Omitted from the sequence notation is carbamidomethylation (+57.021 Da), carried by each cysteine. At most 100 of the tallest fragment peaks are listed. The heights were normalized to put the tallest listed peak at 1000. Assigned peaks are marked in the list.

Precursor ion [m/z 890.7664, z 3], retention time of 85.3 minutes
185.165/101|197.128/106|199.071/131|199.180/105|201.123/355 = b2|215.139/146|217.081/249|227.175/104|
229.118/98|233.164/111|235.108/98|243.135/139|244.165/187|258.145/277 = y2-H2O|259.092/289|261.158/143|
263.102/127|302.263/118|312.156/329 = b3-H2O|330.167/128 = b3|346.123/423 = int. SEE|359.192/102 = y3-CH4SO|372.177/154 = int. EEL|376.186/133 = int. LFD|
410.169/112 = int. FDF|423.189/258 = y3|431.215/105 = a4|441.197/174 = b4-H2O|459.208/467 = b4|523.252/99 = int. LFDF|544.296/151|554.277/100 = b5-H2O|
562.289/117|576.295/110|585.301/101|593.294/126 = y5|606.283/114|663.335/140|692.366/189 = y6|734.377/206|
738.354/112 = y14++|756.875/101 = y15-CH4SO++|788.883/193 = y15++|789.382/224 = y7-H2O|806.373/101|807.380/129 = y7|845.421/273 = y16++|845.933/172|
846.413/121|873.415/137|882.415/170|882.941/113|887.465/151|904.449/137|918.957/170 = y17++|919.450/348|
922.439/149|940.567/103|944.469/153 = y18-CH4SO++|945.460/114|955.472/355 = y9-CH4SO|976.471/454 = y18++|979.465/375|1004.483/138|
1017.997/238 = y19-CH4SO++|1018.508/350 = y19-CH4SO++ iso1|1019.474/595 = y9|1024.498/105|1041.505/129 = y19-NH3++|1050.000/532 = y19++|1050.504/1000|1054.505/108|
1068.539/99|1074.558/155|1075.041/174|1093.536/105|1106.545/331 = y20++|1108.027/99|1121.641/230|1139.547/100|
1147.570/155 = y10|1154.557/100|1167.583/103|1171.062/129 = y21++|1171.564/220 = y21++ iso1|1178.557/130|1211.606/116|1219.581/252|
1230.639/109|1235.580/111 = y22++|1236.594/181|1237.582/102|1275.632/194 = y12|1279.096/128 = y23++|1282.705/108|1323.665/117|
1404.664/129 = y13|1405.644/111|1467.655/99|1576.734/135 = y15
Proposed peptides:
  LSEELFDFLTAEGAKPDDVAVM(ox)EK 0.99
Monoisotopic mass: 2669.2782 Da
Precursor mass error: -0.3 ppm
Bonds covered: 18 of 23
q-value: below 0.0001
Measured neutral mass: 2669.277 Da
Stretches of unproven order: G13-A14, P16-D17, A20-V21, M22-K24
Looks chimeric with: LLYEGAPMAFICEQAGGMATTGTQR (3+), giving b2 227.175, y7 734.377, y9 922.439, y10 979.465, y11 1050.504, b10 1093.536, y12 1178.557

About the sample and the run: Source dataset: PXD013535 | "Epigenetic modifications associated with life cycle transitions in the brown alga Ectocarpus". In terms of species, the sample is from Ectocarpus siliculosus. The sample: strain: Ec32; material: histones from isolated nuclei; extract: acid-extracted histones, SDS-PAGE gel band, protease digest. Proteins were subjected to digestion with trypsin. Fragmentation: HCD; instrument: Q Exactive HF-X.